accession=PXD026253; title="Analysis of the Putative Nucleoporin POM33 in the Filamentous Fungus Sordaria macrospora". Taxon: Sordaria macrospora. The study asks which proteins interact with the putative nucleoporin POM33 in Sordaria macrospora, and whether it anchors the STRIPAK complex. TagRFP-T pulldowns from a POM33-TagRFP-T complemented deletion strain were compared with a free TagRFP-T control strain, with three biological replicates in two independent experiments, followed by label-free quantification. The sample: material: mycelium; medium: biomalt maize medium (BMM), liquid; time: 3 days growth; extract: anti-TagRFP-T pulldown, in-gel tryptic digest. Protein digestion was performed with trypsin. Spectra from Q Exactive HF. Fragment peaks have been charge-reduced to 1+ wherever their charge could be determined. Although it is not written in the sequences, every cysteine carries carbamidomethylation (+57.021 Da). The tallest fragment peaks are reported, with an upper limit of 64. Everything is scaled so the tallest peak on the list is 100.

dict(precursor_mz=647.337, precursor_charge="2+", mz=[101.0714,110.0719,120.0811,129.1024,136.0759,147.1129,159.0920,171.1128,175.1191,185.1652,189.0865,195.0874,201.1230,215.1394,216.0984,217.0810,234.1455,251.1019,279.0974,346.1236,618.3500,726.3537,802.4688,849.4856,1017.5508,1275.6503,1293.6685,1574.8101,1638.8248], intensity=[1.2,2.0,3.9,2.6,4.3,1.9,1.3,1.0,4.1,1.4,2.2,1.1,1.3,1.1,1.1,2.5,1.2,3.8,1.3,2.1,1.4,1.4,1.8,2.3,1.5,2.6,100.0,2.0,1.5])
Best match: SEEVFQQVISK
Estimated probability: 0.90
Other candidates: nothing close
Modified residues: none | Monoisotopic mass: 1292.6612 Da | Explained intensity: 77% | Cleavages seen: 5 of 10 | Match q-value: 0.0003 | Precursor neutral mass: 1292.659 Da | Order not fixed by the main ion series: S1-E2, F5-I9
Ions assigned: 101.0714 imm(Q) | 120.0811 imm(F) | 129.1024 y1-18 | 147.1129 y1 | 189.0865 a2 | 217.0810 b2 | 234.1455 y2 | 346.1236 b3 | 849.4856 y7 | 1293.6685 parent